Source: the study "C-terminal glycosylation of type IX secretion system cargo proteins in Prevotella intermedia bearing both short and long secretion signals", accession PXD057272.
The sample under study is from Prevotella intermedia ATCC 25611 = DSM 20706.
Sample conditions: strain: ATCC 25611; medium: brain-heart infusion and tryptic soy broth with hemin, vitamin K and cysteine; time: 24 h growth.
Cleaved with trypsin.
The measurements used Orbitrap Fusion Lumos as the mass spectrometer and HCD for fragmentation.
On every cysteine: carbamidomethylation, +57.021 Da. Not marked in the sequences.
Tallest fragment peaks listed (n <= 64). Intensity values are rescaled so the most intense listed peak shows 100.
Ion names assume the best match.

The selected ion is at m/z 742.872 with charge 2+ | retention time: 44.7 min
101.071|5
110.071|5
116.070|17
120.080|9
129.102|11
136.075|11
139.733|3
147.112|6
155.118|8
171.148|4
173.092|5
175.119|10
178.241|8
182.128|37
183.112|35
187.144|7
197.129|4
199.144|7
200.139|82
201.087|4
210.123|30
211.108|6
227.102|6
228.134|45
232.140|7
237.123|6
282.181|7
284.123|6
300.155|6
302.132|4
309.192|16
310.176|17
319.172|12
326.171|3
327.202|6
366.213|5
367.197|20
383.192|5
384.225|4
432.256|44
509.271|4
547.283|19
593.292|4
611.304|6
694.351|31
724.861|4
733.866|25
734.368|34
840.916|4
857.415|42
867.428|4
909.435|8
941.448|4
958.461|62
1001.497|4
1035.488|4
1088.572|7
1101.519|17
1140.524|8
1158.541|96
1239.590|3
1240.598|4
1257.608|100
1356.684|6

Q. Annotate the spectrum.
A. 101.071 a1 | 120.080 immonium F | 136.075 immonium Y | 171.148 internal-VV-CO | 173.092 internal-GE[Methyl]-CO | 175.119 y1 | 199.144 internal-VV | 200.139 a2 | 201.087 internal-GE[Methyl] | 210.123 b2-H2O | 211.108 b2-NH3 | 228.134 b2 | 232.140 y2 | 284.123 internal-GE[Methyl]T-H2O | 300.155 internal-VGE[Methyl] | 302.132 internal-GE[Methyl]T | 309.192 b3-H2O | 310.176 b3-NH3 | 319.172 y3 | 327.202 b3 | 366.213 b4-H2O | 367.197 b4-NH3 | 384.225 b4 | 432.256 y4 | 509.271 b5-H2O | 547.283 y5 | 611.304 b6-NH3 | 694.351 y6 | 733.866 precursor-H2O++ | 734.368 precursor-H2O++ 13C | 857.415 y7 | 958.461 y8 | 1101.519 y9 | 1140.524 y10-H2O | 1158.541 y10 | 1239.590 y11-H2O | 1240.598 y11-H2O 13C | 1257.608 y11 | 1356.684 y12

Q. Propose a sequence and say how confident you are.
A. QVVGE[Methyl]TYFDLSGR, probability 0.90